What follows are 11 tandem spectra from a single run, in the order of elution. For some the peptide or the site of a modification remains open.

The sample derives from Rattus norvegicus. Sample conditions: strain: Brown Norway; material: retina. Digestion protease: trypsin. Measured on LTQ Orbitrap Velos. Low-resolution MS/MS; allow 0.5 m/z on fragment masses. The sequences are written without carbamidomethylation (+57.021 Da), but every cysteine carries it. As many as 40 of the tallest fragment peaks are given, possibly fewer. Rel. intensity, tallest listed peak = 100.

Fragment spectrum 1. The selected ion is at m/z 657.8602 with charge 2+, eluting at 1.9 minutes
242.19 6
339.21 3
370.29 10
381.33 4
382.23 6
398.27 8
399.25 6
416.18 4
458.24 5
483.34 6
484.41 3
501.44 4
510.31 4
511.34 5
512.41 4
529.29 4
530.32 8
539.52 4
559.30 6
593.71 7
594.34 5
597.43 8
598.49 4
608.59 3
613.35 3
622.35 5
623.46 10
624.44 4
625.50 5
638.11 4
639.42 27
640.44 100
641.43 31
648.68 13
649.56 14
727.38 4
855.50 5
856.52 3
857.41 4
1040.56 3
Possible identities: {"SVRDTPAKNAQK": "90%"}
Theoretical neutral mass: 1313.7052 Da; Mass error: +0.5 ppm; Explained intensity: 19%; Protein: Nucleophosmin (Npm1, P13084)
Identified fragments: 857.41 = y8 | 458.24 = b4 | 559.30 = b5 | 727.38 = b7 | 855.50 = b8 | 1040.56 = b10 | 639.42 = b6-NH3 | 648.68 = precursor-H2O^2 | 856.52 = b8 M+1

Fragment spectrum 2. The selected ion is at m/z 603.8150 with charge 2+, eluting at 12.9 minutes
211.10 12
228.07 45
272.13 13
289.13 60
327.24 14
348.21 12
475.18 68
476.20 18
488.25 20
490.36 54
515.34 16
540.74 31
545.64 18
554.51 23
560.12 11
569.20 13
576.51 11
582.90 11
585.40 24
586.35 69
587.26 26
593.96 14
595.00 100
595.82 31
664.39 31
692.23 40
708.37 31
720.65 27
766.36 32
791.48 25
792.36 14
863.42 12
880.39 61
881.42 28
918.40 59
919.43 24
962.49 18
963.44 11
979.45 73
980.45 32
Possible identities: {"VQVNYKGENR": "99%"}
Theoretical neutral mass: 1205.6153 Da; Mass error: +0.1 ppm; Explained intensity: 61%; Protein: Heat shock 70 kDa protein 1B (Hspa1b, P0DMW1)
Identified fragments: 289.13 = y2 | 475.18 = y4 | 766.36 = y6 | 880.39 = y7 | 979.45 = y8 | 490.36 = y8^2 | 554.51 = y9^2 | 228.07 = b2 | 327.24 = b3 | 918.40 = b8 | 272.13 = y2-NH3 | 863.42 = y7-NH3 | 962.49 = y8-NH3 | 211.10 = b2-NH3 | 595.00 = precursor-H2O^2 | 476.20 = y4 M+1 | 881.42 = y7 M+1 | 919.43 = b8 M+1 | 963.44 = y8-NH3 M+1 | 980.45 = y8 M+1

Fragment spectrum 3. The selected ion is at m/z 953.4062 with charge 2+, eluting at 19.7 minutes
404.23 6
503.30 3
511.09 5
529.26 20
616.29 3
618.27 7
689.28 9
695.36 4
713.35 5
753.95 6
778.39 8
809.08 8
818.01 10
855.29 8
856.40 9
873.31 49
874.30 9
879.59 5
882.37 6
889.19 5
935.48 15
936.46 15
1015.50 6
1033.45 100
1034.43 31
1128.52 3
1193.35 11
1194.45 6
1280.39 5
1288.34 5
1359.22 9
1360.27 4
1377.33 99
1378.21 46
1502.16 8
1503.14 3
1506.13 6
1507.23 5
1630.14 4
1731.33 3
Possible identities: {"AAEQEPSCPGTCDVQTR": "99%"}
Theoretical neutral mass: 1904.7993 Da; Mass error: -0.7 ppm; Explained intensity: 84%; Protein: Isoform 3 of Cyclic nucleotide-gated channel beta-1 (Cngb1, A0A8I5ZN27-3)
Identified fragments: 404.23 = y3 | 503.30 = y4 | 618.27 = y5 | 778.39 = y6 | 879.59 = y7 | 1033.45 = y9 | 1193.35 = y10 | 1280.39 = y11 | 1377.33 = y12 | 689.28 = y12^2 | 753.95 = y13^2 | 818.01 = y14^2 | 882.37 = y15^2 | 529.26 = b5 | 713.35 = b7 | 873.31 = b8 | 1128.52 = b11 | 1288.34 = b12 | 1015.50 = y9-H2O | 511.09 = b5-H2O | 695.36 = b7-H2O | 855.29 = b8-H2O | 856.40 = b8-NH3 | 874.30 = b8 M+1 | 1034.43 = y9 M+1 | 1194.45 = y10 M+1 | 1378.21 = y12 M+1

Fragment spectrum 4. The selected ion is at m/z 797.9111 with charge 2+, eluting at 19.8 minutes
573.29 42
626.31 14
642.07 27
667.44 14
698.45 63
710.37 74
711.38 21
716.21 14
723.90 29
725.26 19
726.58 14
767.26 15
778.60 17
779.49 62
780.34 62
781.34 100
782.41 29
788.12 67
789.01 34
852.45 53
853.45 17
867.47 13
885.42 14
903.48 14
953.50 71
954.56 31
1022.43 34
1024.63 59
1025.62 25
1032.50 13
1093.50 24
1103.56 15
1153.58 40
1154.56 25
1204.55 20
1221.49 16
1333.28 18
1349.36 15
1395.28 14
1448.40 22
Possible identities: {"AQLEEATAAHAQQVK": "99%"}
Theoretical neutral mass: 1593.8111 Da; Mass error: -2.2 ppm; Explained intensity: 64%
Identified fragments: 573.29 = y5 | 710.37 = y6 | 781.34 = y7 | 852.45 = y8 | 953.50 = y9 | 1024.63 = y10 | 1153.58 = y11 | 642.07 = y12^2 | 698.45 = y13^2 | 885.42 = b9 | 1022.43 = b10 | 1093.50 = b11 | 1221.49 = b12 | 725.26 = b7-H2O | 867.47 = b9-H2O | 1204.55 = b12-NH3 | 711.38 = y6 M+1 | 782.41 = y7 M+1 | 853.45 = y8 M+1 | 954.56 = y9 M+1 | 1025.62 = y10 M+1 | 1154.56 = y11 M+1

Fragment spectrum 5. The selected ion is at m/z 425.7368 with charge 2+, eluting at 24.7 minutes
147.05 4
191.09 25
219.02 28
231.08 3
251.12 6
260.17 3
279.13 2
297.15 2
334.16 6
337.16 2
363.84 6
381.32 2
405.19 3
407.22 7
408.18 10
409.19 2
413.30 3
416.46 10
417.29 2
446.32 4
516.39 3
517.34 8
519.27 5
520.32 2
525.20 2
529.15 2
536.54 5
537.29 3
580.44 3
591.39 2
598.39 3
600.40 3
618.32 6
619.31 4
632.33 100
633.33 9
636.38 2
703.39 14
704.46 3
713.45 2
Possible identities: {"FADASVLK": "99%"}
Theoretical neutral mass: 849.4596 Da; Mass error: -0.7 ppm; Explained intensity: 70%
Identified fragments: 147.05 = y1 | 260.17 = y2 | 446.32 = y4 | 517.34 = y5 | 632.33 = y6 | 703.39 = y7 | 219.02 = b2 | 334.16 = b3 | 405.19 = b4 | 591.39 = b6 | 191.09 = a2 | 416.46 = precursor-H2O^2 | 633.33 = y6 M+1

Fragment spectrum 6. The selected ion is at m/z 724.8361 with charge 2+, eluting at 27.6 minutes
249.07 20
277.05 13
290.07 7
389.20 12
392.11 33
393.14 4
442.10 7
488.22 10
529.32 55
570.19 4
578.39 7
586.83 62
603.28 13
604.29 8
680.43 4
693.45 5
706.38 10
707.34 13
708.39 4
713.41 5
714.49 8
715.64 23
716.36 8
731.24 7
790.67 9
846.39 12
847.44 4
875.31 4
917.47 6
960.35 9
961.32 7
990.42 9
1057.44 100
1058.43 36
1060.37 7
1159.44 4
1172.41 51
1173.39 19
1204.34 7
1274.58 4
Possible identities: {"YLDPNDQDVVDR": "99%"}
Theoretical neutral mass: 1447.6579 Da; Mass error: -0.2 ppm; Explained intensity: 81%; Protein: Rod outer segment membrane protein 1 (Rom1, Q5PPM7)
Identified fragments: 290.07 = y2 | 389.20 = y3 | 488.22 = y4 | 731.24 = y6 | 960.35 = y8 | 1057.44 = y9 | 529.32 = y9^2 | 1172.41 = y10 | 586.83 = y10^2 | 277.05 = b2 | 392.11 = b3 | 961.32 = b8 | 1060.37 = b9 | 1159.44 = b10 | 1274.58 = b11 | 713.41 = y6-H2O | 249.07 = a2 | 603.28 = y5 or b5 | 846.39 = y7 or b7 | 715.64 = precursor-H2O^2 | 393.14 = b3 M+1 | 1058.43 = y9 M+1 | 1173.39 = y10 M+1

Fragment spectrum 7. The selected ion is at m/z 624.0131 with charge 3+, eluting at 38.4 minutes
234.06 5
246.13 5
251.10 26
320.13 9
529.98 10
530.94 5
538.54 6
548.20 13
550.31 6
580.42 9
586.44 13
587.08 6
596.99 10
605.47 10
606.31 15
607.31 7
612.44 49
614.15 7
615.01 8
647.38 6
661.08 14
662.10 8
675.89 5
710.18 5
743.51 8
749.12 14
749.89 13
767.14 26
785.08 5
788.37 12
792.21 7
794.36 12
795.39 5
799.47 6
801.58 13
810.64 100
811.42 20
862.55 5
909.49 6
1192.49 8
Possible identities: {"LHSLVKPSVDFVCQLK": "99%"}
Theoretical neutral mass: 1869.0182 Da; Mass error: -0.4 ppm; Explained intensity: 66%; Protein: Glutathione S-transferase LANCL1 (Lancl1, Q9QX69)
Identified fragments: 548.20 = y4 | 647.38 = y5 | 794.36 = y6 | 909.49 = y7 | 1192.49 = y10 | 596.99 = y10^2 | 661.08 = y11^2 | 710.18 = y12^2 | 767.14 = y13^2 | 810.64 = y14^2 | 586.44 = y15^3 | 251.10 = b2 | 550.31 = b5 | 612.44 = b11^2 | 801.58 = y14-H2O^2 | 580.42 = y15-H2O^3 | 320.13 = b3-H2O | 529.98 = b10-H2O^2 | 795.39 = y6 M+1

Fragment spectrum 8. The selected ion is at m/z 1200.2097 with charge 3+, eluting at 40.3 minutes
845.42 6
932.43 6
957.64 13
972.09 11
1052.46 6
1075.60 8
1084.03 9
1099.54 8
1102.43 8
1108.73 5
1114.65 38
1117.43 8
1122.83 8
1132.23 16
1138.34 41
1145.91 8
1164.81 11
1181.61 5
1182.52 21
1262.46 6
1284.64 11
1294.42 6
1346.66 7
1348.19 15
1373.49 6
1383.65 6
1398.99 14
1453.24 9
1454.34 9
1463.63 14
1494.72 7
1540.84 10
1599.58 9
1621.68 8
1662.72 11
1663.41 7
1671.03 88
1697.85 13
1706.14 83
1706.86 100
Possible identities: {"NCMLTTLCCGKNPLGDDEASATASKTETSQVAPA": "90%"}
Theoretical neutral mass: 3597.6055 Da; Mass error: +0.5 ppm; Explained intensity: 51%; Protein: Rhodopsin (Rho, A6IL03)
Identified fragments: 1540.84 = y30^2 | 1284.64 = b24^2 | 1398.99 = b26^2 | 1463.63 = b27^2 | 1621.68 = b30^2 | 1671.03 = b31^2 | 1114.65 = b31^3 | 1706.86 = b32^2 | 1138.34 = b32^3 | 1145.91 = b21-H2O^2 | 1697.85 = b32-H2O^2

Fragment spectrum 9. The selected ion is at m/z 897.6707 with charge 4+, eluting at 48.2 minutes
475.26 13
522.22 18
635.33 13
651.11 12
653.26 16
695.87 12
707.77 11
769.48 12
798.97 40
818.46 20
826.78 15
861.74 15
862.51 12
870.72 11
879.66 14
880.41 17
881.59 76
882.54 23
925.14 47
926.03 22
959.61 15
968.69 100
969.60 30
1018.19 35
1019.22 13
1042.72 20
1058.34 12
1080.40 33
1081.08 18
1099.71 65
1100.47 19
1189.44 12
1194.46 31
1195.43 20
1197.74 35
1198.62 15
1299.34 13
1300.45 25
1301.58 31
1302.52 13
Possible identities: {"WYNGTDNKNTPVYVSSPTWENHNGVFSAAGFK": "90%"}
Theoretical neutral mass: 3586.6542 Da; Mass error: -0.1 ppm; Explained intensity: 55%; Protein: Aspartate aminotransferase, cytoplasmic (Got1, P13221)
Identified fragments: 881.59 = y16^2 | 925.14 = y17^2 | 968.69 = y18^2 | 1018.19 = y19^2 | 1099.71 = y20^2 | 1197.74 = y22^2 | 798.97 = y22^3 | 1080.40 = y30^3 | 1194.46 = b10 | 695.87 = b12^2 | 475.26 = y5-H2O | 959.61 = y18-H2O^2 | 870.72 = y24^3 or b15^2 | 1195.43 = b10 M+1

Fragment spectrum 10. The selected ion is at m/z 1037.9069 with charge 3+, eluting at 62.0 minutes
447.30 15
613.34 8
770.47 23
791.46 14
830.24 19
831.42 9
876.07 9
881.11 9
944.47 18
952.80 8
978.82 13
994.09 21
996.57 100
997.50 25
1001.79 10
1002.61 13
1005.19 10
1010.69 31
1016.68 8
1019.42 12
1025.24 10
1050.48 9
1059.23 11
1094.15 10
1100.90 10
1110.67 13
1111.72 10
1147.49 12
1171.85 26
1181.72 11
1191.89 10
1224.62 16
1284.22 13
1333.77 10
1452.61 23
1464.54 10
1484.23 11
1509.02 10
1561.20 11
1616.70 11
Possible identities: {"IAIQHLDKISDNVLVDINNPEPLIQTAK": "90%"}
Theoretical neutral mass: 3110.6976 Da; Mass error: +0.4 ppm; Explained intensity: 45%
Identified fragments: 447.30 = y4 | 770.47 = y7 | 996.57 = y9 | 1110.67 = y10 | 1224.62 = y11 | 1464.54 = y26^2 | 791.46 = b7 | 944.47 = b17^2 | 1001.79 = b18^2 | 1171.85 = b21^2 | 997.50 = y9 M+1 | 1111.72 = y10 M+1

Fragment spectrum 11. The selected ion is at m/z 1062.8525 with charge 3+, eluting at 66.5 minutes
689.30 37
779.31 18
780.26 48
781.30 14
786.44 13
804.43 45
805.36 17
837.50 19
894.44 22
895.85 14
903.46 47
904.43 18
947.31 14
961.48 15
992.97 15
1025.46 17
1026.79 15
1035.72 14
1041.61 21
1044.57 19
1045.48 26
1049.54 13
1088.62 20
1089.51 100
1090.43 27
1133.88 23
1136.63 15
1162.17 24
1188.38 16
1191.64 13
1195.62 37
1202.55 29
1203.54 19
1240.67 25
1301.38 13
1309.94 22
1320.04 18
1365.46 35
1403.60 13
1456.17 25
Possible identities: {"QM[Oxidation]YMNLPQGEKIQLMYIWVDGTGEGLR": "50%", "QMYM[Oxidation]NLPQGEKIQLMYIWVDGTGEGLR": "30%", "none of these": "20%"}
Identified fragments (top candidate): 689.30 = y7 | 804.43 = y8 | 903.46 = y9 | 1089.51 = y10 | 1202.55 = y11 | 1365.46 = y12 | 1195.62 = y21^2 | 1456.17 = y25^2 | 894.44 = b7 | 992.97 = b16^2 | 1049.54 = b17^2 | 786.44 = y8-H2O | 779.31 = b6-H2O | 1240.67 = b20-H2O^2 | 780.26 = b6-NH3 or b13-H2O^2 | 904.43 = y9 M+1 | 1090.43 = y10 M+1 | 1203.54 = y11 M+1